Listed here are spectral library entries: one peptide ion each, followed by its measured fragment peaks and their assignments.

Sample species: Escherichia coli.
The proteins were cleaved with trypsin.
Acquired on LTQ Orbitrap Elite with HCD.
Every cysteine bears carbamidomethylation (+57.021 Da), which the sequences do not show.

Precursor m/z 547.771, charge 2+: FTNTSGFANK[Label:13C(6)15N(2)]
116.75 3
119.33 4
120.08 39 immonium F
127.16 3
137.12 7 y1-H2O
137.86 3
137.98 3
155.13 3 y1
164.37 3
168.96 4
176.11 16
193.69 4
201.60 3
203.84 4
216.10 6
221.13 19 a2
231.11 7 b2-H2O
235.28 4
249.12 10 b2
264.40 3
268.51 3
292.13 4
297.64 4
307.65 4 y6-NH3++
324.70 4
328.66 4
340.21 4 y3
360.53 3
363.17 6 b3
363.76 4
368.10 4
441.28 4
444.76 18
445.01 18
445.12 100
543.99 4
544.31 9 y5
628.00 4
631.34 8 y6
648.55 4
732.39 10 y7
772.40 4
810.61 4
829.41 6 y8-NH3
846.42 20 y8
947.50 9
1081.01 4
1097.49 5
Estimated confidence: firm, 99%

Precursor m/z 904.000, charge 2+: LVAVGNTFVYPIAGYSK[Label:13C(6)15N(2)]
110.07 3
121.16 3
123.58 3
123.69 3
136.08 5 immonium Y
143.12 19 int(VA-CO)
155.13 6 y1
164.73 3
171.11 10 int(VA)
172.07 3 int(GN)
173.13 5
178.35 3
183.15 3
184.99 3
185.16 56 a2
187.14 5
201.12 15
201.49 3
213.16 88 b2
215.14 5
228.13 6 int(AVG)
242.16 12 y2
261.15 3
270.18 6 int(VAV)
271.14 5 int(VGN)
273.12 10 int(GNT)
282.18 4 int(PIA)
284.20 100 b3
295.04 3
296.20 11
327.20 5 int(VAVG)
341.22 8
342.18 7 int(AVGN)
348.19 3 int(TFV)
355.27 14 a4
358.65 3
372.19 5 int(VGNT)
373.15 3
383.27 8 b4
405.22 5 y3
420.19 7
426.79 3
429.09 7
440.29 6 b5
443.22 4
445.12 76
445.24 4 int(YPIA)
455.27 7
462.24 29 y4
467.91 3
474.28 5
498.83 4
500.27 6
502.28 6
519.26 6
532.28 3
533.28 30 y5
555.26 3
572.29 5
573.27 6
590.29 4
621.25 4
623.28 3
624.39 7
646.37 6 y6
682.33 6
725.41 6 y7-H2O
742.43 10
743.42 91 y7
744.43 7
802.46 5 b8
823.84 3
894.98 3 precursor-H2O++
895.50 5 precursor-NH3++
906.48 73 y8
907.50 10
949.55 12
1004.58 5
1005.55 38 y9
1006.56 21
1046.55 4
1062.60 4
1120.62 12
1121.65 9
1152.62 39 y10
1153.65 4
1253.67 23 y11
1278.63 3
1306.74 6
1349.77 4
1363.75 8
1364.77 6
1367.70 16 y12
1407.70 14 y13-NH3
1424.73 58 y13
1492.81 6
1493.79 5
1510.71 3
1523.81 12 y14
1594.83 14 y15
Estimated confidence: firm, 99%

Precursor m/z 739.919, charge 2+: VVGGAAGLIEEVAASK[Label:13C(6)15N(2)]
104.09 4
110.79 4
116.33 4
122.75 4
133.26 4
136.08 8
147.30 4
168.80 4
171.15 100 a2
182.93 4
186.09 12 int(GGA)
199.14 32 b2
214.12 5 int(VGG)
216.67 4
232.78 4
242.16 5 y2
256.17 8 b3
257.13 13 int(GGAA)
257.16 4
285.16 23 int(VGGA)
289.11 4
306.33 4
313.19 13 y3
314.15 4
339.20 6
356.20 18
356.23 10 a5
372.18 4 int(IEE)
378.45 5
384.23 21 b5
399.23 5
410.25 5
427.23 7
429.09 9
445.12 92
483.31 7 y5
484.29 9
501.54 4
522.36 6
612.36 9
630.67 5
642.11 4
653.77 4
689.40 4
712.41 5
717.43 5
805.12 5
811.38 5
813.47 4
813.81 4
854.47 33 y8
897.48 4
967.58 15
1022.07 5
1024.57 45 y10
1025.60 7
1095.62 34 b12
1151.84 4
1166.69 7
1223.71 14
1262.72 5
1279.72 6
1280.69 90 y14
1299.09 4
1413.41 7
Estimated confidence: firm, 99%

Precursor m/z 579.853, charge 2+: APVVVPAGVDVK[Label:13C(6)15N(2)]
120.08 1
137.10 2
137.12 3 y1-H2O
141.10 22 a2
155.13 5 y1
169.10 38 b2
169.13 15 int(PV-CO)
170.06 1
171.15 4 int(VV-CO)
185.16 2
197.13 18 int(PV)
199.14 5 int(VV)
226.12 2 int(PAG)
240.17 2 a3
250.15 3 b3-H2O
254.20 8 y2
268.17 35 b3
296.20 19 int(PVV)
297.19 4
325.19 4 int(VPAG)
339.24 13 a4
347.20 4 y7++
367.23 33 b4
367.27 3
369.22 6 y3
394.21 2
395.27 8 int(PVVV)
422.21 2
424.26 1
438.31 9 a5
440.21 17 int(PAGVD)
444.74 1
445.00 2
445.12 13
445.25 2
466.30 10 b5
468.30 1 y4
511.29 3
525.31 6 y5
536.78 1
539.28 9 int(PAGVDV)
544.33 6 y11++
557.31 1
558.32 2
596.35 4 y6
620.36 1
638.35 3
675.39 3 y7-H2O
676.41 1
691.06 1
691.41 1 b8
692.40 7
693.25 3
693.30 2
693.40 100 y7
736.36 1
737.43 2
774.47 2
791.47 3
792.47 35 y8
890.53 3
891.54 33 y9
990.61 16 y10
1087.69 2
Estimated confidence: firm, 99%

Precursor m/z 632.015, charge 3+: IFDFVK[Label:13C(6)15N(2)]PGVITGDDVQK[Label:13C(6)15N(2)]
102.62 2
103.37 2
120.08 66 immonium F
127.10 3
136.69 2
137.10 3
137.11 2
137.12 77 y1-H2O
155.13 11 y1
165.94 3
167.50 3
182.54 3
206.96 2
219.15 3
222.35 3
233.17 79 a2
235.11 17 int(FD-CO)
236.19 22 int(VK[Label:13C(6)15N(2)])
254.15 5 int(PGV)
261.16 20 b2
263.10 48 int(FD)
265.18 7 y2-H2O
266.16 10 y2-NH3
283.19 12 y2
300.37 3
362.17 10 int(DFV)
367.24 5 int(PGVI)
376.19 14 b3
377.92 2
382.26 7 y3
385.69 3 y7++
389.13 3 int(TGDD)
390.26 10
397.84 3
410.17 31 int(FDF)
414.23 3
421.57 2
444.49 8
444.73 27
444.98 15
445.12 13
464.24 3
483.13 3
488.21 5
495.27 5
497.29 8 y4
501.22 3
503.36 6
509.25 6
523.26 3 b4
568.81 3 y11++
569.31 4 y11++ 13C
584.89 3
588.41 3
616.26 3
622.33 3 b5
636.86 34 y12++
637.38 10
669.33 27 y6
670.35 5
686.41 6
686.90 5
718.34 3
725.42 3
751.44 3
755.38 8
759.93 16 y14++
760.45 7
770.38 43 y7
771.40 9
808.95 8
817.44 42 y15++
864.53 3
872.56 3
881.60 3
883.46 15 y8
884.49 6
890.98 33 y16++
990.55 5
1011.61 10
1039.58 9
1119.61 5
1136.60 100 y11
1148.79 3
1208.29 3
1272.75 10
1273.78 5
1282.59 3
1351.75 5
1399.72 3
1561.82 3
Estimated confidence: firm, 99%

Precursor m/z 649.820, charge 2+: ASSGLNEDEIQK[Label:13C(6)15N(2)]
101.40 3
131.08 10 a2
137.10 4
141.07 3 b2-H2O
142.61 3
155.13 12 y1
159.08 13 b2
164.44 3
191.82 3
214.08 4
227.14 4
228.10 8 b3-H2O
240.13 4
244.09 4 int(NE)
260.82 3
265.18 7 y2-H2O
266.16 7 y2-NH3
283.19 13 y2
285.12 7 b4-H2O
292.82 3
303.13 6 b4
312.06 5
344.77 3
388.22 9
396.27 5 y3
398.21 6 b5-H2O
429.10 8
444.77 11
445.02 3
445.12 100
445.25 11
488.17 7
525.32 8 y4
557.24 4
561.79 5 y10-H2O++
596.17 4
605.30 7 y11-H2O++
640.35 16 y5
709.86 4
751.39 4 y6-H2O
760.28 3
768.66 4
769.38 17 y6
866.42 6
879.42 4
883.42 44 y7
884.44 12
933.18 4
996.54 10
1053.53 17 y9
1054.57 8
1140.58 17 y10
1141.61 7
1160.98 5
1197.54 4
Estimated confidence: firm, 99%